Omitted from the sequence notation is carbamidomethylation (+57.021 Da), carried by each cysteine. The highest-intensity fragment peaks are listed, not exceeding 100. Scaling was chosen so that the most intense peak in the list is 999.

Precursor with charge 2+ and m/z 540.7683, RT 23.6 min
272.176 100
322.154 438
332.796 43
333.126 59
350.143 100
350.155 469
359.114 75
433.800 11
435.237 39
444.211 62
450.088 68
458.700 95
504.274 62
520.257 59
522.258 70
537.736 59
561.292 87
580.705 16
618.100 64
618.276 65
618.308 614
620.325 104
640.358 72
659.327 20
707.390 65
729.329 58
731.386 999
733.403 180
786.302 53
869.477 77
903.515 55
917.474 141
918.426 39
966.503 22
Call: YWIGGEDIK (99%)
Mods: none
Theoretical neutral mass: 1079.5288 Da
Precursor mass error: -6.2 ppm
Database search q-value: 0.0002
Order not shown by the fragments: E6-K9
Explained peaks: y4 (504.274), y5 (561.292), y6 (618.308), y7 (731.386), y8 (917.474), b2 (350.155), b4 (520.257), a2 (322.154), a3 (435.237)

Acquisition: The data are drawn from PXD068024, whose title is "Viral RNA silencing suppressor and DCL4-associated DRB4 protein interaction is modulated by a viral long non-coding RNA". This sample is of Nicotiana benthamiana origin. Sample conditions: material: leaf; treatment: TurboID-EYFP-p14 (bait); extract: streptavidin enrichment of biotinylated proteins; dose: 200 µM biotin; time: 40 h post-infiltration plus 6 h biotin; method: timsTOF Pro 2, DDA. Digested with trypsin.